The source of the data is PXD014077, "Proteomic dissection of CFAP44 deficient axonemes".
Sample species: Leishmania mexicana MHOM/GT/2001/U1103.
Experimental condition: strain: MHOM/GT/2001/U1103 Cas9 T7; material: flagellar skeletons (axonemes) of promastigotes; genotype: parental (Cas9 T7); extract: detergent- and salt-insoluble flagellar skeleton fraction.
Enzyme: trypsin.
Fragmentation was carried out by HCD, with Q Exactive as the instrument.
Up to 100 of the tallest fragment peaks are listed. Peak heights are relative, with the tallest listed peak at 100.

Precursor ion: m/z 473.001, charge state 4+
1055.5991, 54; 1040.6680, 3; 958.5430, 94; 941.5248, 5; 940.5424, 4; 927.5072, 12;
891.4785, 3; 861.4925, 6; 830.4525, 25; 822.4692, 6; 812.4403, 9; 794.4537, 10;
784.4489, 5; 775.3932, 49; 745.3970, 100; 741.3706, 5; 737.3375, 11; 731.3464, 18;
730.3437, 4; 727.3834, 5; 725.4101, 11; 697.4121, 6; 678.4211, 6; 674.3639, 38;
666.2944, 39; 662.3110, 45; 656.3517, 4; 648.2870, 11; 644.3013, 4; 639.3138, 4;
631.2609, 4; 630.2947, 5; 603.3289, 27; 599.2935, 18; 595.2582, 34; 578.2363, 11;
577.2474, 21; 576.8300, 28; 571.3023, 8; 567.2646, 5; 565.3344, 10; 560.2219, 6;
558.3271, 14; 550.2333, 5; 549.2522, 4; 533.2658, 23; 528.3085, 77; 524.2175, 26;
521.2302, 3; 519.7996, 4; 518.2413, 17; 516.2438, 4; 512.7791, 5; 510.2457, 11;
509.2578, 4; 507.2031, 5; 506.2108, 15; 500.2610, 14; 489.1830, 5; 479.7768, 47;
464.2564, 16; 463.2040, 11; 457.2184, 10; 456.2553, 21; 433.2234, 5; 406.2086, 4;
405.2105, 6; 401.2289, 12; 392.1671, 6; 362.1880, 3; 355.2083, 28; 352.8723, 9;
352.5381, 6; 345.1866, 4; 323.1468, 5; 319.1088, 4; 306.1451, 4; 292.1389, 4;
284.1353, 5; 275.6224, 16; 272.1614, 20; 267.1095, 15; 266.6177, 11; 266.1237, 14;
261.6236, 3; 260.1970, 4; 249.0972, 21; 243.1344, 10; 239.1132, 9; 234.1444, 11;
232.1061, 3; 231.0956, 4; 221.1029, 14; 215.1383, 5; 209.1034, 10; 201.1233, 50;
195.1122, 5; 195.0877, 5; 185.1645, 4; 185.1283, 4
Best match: AGHGNSAAAPPPFRPVGASK
ID confidence: 0.99
Mods: none
Elemental formula: C83H129N27O24
Monoisotopic mass: 1887.9704 Da
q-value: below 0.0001
Protein match: Cilia-and flagella-associated protein 96 (LMXM_09_0210, E9AMM0)
Position in protein: 75-94
Organism: Leishmania mexicana
Residues whose order the peaks leave open: A1-H3, N5-S6, F13-R14, P15-A18, S19-K20
What each peak is: y2 (234.1444); b3 (266.1237); b4 (323.1468); y10+++ (352.5381); internal PFR (401.2289); b11-H2O++ (457.2184); y9++ (479.7768); b6-H2O (506.2108); b6 (524.2175); y10++ (528.3085); y6 (558.3271); a7 (567.2646); y11++ (576.8300); b7-H2O (577.2474); b7-NH3 (578.2363); b7 (595.2582); b8-H2O (648.2870); b8 (666.2944); b9 (737.3375); y17++ (812.4403); y8 (861.4925); y9-H2O (940.5424); y9-NH3 (941.5248); y9 (958.5430); y10 (1055.5991)